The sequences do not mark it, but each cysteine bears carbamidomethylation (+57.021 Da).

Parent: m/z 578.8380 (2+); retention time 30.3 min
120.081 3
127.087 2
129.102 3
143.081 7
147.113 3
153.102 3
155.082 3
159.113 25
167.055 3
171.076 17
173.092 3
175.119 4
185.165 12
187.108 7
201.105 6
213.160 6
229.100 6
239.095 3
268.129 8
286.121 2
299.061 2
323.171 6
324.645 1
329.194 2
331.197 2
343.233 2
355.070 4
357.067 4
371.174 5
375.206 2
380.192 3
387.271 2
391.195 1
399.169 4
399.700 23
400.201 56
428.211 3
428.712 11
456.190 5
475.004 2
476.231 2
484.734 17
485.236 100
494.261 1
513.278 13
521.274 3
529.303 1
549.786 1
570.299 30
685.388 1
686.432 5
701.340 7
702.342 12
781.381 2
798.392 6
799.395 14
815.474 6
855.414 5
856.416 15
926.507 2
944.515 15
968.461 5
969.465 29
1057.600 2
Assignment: VLEEGK(+114.04)VIR
Match confidence: 90%
Error: +0.2 ppm; Intensity explained: 10%; Backbone bonds with an ion: 6 of 8; From protein: Rab GDP dissociation inhibitor (A0A0F7SEH3); Precursor neutral mass: 1155.661 Da; Residues the ladder does not order: G5-K6, V7-I8
Identified fragments: 175.12 y(1) | 387.27 y(3) | 686.43 y(5) | 815.47 y(6) | 944.52 y(7) | 1057.60 y(8) | 529.30 y(8)++ | 213.16 b(2) | 926.51 y(7)-H2O | 185.17 a(2)

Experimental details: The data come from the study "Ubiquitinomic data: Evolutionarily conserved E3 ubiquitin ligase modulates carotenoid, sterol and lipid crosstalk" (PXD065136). The biological material was derived from Phaffia rhodozyma. The study asks how the E3 ubiquitin ligase PTR1 regulates carotenoid, sterol and lipid metabolism in the astaxanthin-producing yeast Xanthophyllomyces dendrorhous. Ubiquitinated peptides from wild-type strain CBS 6938 cells were compared with those from a PTR1-disrupted mutant. Digest: trypsin. Spectra from Q Exactive HF-X, fragmentation method HCD.